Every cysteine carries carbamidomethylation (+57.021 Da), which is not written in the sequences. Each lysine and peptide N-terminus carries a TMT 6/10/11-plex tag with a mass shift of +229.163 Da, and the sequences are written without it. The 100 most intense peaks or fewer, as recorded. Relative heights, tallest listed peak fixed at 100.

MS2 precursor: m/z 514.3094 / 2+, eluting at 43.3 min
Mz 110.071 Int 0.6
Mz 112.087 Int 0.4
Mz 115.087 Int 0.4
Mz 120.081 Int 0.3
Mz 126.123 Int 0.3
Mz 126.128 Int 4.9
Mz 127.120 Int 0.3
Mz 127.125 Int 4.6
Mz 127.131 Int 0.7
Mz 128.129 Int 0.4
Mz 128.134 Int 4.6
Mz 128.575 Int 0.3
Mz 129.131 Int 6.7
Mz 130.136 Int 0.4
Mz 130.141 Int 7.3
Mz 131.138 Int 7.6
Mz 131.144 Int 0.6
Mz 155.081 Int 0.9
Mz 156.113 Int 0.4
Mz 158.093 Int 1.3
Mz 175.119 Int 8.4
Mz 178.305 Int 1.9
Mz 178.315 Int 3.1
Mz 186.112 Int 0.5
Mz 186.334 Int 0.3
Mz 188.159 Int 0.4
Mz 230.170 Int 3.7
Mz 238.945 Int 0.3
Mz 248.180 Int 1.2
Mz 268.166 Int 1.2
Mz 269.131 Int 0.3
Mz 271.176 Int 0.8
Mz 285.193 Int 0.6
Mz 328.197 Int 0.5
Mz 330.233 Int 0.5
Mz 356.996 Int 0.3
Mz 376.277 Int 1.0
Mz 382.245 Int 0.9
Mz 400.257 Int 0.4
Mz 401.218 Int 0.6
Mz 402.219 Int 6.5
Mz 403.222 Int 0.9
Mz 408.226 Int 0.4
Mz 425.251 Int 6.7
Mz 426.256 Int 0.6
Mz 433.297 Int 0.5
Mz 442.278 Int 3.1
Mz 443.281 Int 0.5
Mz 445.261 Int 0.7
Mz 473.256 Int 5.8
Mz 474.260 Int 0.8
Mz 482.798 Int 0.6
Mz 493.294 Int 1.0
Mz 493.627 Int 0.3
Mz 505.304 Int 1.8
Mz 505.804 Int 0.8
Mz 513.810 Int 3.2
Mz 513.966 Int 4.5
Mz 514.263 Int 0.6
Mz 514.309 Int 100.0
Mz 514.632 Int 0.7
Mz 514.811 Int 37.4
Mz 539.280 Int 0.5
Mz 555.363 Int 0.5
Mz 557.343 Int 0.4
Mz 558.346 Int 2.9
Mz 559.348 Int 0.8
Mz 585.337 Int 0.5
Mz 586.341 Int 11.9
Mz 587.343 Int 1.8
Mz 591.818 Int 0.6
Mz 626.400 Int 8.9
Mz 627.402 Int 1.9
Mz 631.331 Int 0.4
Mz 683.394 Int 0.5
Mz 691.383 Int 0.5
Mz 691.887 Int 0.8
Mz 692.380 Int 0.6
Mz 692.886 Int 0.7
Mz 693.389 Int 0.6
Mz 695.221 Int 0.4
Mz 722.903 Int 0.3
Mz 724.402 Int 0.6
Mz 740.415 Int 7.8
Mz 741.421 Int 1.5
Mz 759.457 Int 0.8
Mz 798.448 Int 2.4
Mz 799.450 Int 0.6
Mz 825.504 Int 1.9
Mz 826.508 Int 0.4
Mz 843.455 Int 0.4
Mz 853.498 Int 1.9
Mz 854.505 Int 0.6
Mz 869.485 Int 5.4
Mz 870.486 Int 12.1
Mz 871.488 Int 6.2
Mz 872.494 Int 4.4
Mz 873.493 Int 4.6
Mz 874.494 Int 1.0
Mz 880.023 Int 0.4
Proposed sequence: GDALPGLR (confidence 99%)
Precursor mass error: +1.7 ppm
Bond coverage: 6 of 7
Neutral mass: 1026.604 Da
Residues whose order the peaks leave open: G1-D2
What each peak is: parent++ (514.31), parent++ isotope (514.81), b4 (586.34), y6 (626.40), y1 (175.12), b6 (740.42), tag reporter (131.14), tag reporter (130.14), tag reporter (129.13), y4-NH3 (425.25), b2 (402.22), b3 (473.26), tag reporter (126.13), tag reporter (127.13), tag reporter (128.13), tag ion (230.17), y4 (442.28), a4 (558.35), y6 isotope (627.40), b7 (853.50), a7 (825.50), b4 isotope (587.34), parent-H2O++ (505.30), b6 isotope (741.42), y1-NH3 (158.09), int(LPG) (268.17), int(PG) (155.08), b2 isotope (403.22), y2-NH3 (271.18), parent-H2O++ isotope (505.80), a4 isotope (559.35), b3 isotope (474.26), tag reporter (127.13), a3 (445.26), tag reporter (131.14), b7 isotope (854.51), y7-NH3 (724.40), y4-NH3 isotope (426.26), y4 isotope (443.28), b5 (683.39), y5 (555.36), y3-NH3 (328.20), tag reporter (130.14), a7 isotope (826.51), imm(R-NH3) (112.09), tag reporter (128.13), tag reporter (127.12), tag reporter (126.12)

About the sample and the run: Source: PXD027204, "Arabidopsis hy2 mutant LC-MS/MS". This sample is of Arabidopsis thaliana origin. Sample details: strain: Col-4; material: seedlings; genotype: wild type; medium: half-strength Murashige and Skoog, 1% sucrose, agar; fraction: 5. Cleaved with trypsin. Note that the data were acquired on Orbitrap Fusion Lumos with HCD fragmentation.